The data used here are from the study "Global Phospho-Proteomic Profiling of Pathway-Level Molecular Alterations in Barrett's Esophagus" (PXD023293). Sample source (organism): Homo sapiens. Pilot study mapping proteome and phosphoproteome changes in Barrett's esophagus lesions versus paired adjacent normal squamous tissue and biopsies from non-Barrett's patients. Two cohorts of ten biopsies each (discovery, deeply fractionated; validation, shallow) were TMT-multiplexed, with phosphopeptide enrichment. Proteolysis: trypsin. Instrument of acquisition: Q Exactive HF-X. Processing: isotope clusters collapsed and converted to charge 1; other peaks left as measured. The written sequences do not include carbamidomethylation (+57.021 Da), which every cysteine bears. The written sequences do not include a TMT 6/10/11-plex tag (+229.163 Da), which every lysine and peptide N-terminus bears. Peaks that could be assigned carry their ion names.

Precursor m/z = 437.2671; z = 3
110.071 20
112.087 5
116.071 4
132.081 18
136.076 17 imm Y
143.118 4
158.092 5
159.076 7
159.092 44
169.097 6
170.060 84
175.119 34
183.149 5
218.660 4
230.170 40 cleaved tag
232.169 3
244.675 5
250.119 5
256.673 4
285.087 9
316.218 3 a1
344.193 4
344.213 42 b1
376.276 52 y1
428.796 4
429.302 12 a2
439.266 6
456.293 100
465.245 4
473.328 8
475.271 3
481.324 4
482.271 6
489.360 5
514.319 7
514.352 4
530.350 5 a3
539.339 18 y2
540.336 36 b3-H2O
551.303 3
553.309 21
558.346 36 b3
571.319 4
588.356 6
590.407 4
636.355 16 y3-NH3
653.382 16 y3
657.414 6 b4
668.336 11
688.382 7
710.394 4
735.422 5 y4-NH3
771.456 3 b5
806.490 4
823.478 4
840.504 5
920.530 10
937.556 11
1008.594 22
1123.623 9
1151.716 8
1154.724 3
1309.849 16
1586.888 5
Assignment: NLTVNYK
Estimated confidence: high, 95%
Mods: only the fixed ones | Formula: C54[13C]8H102N12[15N]2O16 | Intensity explained: 35% | Cleavages seen: 5 of 6 | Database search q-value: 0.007 | Organism: Homo sapiens | Measured neutral mass: 1308.779 Da